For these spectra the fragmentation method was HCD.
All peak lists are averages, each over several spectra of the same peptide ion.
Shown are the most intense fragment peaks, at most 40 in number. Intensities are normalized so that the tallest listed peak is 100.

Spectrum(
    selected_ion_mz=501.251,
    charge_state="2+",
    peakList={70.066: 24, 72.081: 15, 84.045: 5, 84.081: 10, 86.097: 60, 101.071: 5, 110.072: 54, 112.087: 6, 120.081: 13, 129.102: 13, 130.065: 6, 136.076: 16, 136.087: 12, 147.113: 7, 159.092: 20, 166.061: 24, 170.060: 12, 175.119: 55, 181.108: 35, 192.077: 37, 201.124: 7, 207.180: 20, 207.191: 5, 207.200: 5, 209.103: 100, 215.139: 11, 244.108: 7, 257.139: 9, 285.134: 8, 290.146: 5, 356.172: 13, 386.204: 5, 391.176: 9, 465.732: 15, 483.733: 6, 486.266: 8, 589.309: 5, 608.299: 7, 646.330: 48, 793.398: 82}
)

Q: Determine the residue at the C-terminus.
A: Arginine [R].

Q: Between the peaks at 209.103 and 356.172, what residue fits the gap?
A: Taking the difference yields 147.069, in agreement with phenylalanine (F), residue mass 147.068.

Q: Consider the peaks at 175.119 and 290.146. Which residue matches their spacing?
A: Taking the difference yields 115.027, in agreement with aspartate (D), residue mass 115.027.

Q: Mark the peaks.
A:
175.12: y1+ +R
290.15: y2+ +D
589.31: y4+ +WI
646.33: y5+ +G
793.40: y6+ +F
465.73: y7++ +H
209.10: b2+ +AH
356.17: b3+ +F
386.20: y3-NH3+
181.11: a2+
244.11: GW internal
257.14: HF-CO internal
285.13: HF internal
391.18: FGW internal
86.10: L/I immonium
110.07: H immonium
112.09: R-NH3 immonium
120.08: F immonium
159.09: W immonium

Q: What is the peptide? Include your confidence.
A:
* AHFGWIDR - 99%

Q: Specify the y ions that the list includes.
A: y1, y2, y4, y5, y6 and y7.

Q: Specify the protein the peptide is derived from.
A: Uncharacterized protein YegU (yegU, P76418), residues 33 to 40.

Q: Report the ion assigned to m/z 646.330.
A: The ion y5+ gives the peak at m/z 646.330; it corresponds to the last 5 residues (GWIDR), charge 1+.